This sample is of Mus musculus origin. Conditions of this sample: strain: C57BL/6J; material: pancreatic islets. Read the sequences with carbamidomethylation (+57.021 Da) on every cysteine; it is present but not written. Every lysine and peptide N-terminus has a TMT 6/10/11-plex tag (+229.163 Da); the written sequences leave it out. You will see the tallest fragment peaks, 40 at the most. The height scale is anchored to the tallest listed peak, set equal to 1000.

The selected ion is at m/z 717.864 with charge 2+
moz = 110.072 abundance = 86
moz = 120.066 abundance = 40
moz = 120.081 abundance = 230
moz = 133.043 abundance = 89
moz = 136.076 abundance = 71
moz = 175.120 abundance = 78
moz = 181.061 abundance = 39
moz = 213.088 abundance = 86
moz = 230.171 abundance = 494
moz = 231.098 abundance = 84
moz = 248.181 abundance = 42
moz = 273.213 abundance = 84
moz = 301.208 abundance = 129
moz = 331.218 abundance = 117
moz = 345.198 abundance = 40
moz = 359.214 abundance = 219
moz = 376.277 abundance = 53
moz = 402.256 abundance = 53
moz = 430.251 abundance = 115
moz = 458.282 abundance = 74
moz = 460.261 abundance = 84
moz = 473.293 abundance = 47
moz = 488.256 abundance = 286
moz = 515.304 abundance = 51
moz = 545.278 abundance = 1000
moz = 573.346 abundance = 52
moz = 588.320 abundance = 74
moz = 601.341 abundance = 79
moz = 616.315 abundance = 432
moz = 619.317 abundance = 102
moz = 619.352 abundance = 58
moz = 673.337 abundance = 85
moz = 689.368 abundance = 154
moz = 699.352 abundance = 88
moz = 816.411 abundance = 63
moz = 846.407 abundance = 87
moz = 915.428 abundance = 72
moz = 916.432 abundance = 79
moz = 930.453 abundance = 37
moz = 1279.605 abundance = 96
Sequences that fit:
1. AMREQ(deam)EERR | leaning
2. AMREQEERR via the M+1 peak | doubtful
The 1 Da shift has two readings: isotope or deamidation.
Observed mass: 1433.713 Da
Annotated peaks, assuming the first: intact tag = 230.171, b6++ = 488.256, b4++ = 359.214, b1 = 301.208, y2 = 331.218, b5 = 846.407, a1 = 273.213, y3 = 460.261, y1 = 175.120